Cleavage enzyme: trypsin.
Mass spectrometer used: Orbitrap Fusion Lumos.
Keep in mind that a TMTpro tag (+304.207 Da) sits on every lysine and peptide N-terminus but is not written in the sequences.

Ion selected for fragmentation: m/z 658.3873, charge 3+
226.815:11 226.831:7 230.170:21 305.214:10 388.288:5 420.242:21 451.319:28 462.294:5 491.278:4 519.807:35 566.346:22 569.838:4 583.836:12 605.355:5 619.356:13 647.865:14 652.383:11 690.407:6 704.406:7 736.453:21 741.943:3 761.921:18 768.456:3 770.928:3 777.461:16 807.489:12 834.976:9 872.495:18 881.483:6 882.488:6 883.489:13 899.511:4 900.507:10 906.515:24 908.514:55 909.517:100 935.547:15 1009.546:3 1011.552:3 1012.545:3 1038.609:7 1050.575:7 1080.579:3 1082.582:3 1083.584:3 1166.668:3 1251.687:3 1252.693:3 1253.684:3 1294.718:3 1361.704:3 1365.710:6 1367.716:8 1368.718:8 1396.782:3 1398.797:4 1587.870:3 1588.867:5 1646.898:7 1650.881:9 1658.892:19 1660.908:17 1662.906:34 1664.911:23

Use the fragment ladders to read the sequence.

For the precursor at m/z 658.3873 in charge state 3+, the neutral mass is 1972.140 Da.

From the C-terminus, the y series, with water plus one proton (19.018) as its origin:
y1 451.319: +432.301 = K(+304.21)
y2 566.346: +115.027 = D
y4 736.453: +170.107 = a gap that fits A + V, or G + L/I (order open)
y5 807.489: +71.036 = A
y6 935.547: +128.058 = Q
y7 1050.575: +115.028 = D
Final y -> MH+: 922.57 = a gap that fits K(+304.21) + W, after taking off the terminal +304.21 (order open)

Starting from a proton (1.007), the b series reads from the N-terminus:
b1 420.242: +419.235 = D with the terminal +304.21
b2 491.278: +71.036 = A
b4 1038.609: +547.331 = a gap that fits D + K(+304.21) (order open)
b5 1166.668: +128.059 = Q
b 1294.718: +128.050 = a gap that fits Q, or A + G (order open)
Step from the last b ion to MH+ less water: 660.42 = residues left unassigned

From b 491.278, y 1050.575 and the neutral mass: 432.30 = K(+304.21)
From b 1294.718, y 736.453 and the neutral mass: 57.02 = G
From b 1294.718, y 566.346 and the neutral mass: 113.09 = L/I

DAKDQAGIDK matches; calculated mass 1972.141 Da. The mass differences alone cannot distinguish L from I.

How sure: very strong, 99%
Matched peaks: y1 (451.319); y2 (566.346); y4 (736.453); y5 (807.489); y6 (935.547); y7 (1050.575); y8(2+) (741.943); y9(2+) (777.461); b1 (420.242); b2 (491.278); b3(2+) (462.294); b4 (1038.609); b4(2+) (519.807); b5 (1166.668); b5(2+) (583.836); b6(2+) (619.356); b7 (1294.718); b7(2+) (647.865); b8(2+) (704.406); b9(2+) (761.921); y9-18(2+) (768.456); prec-18(3+) (652.383); intact tag (305.214)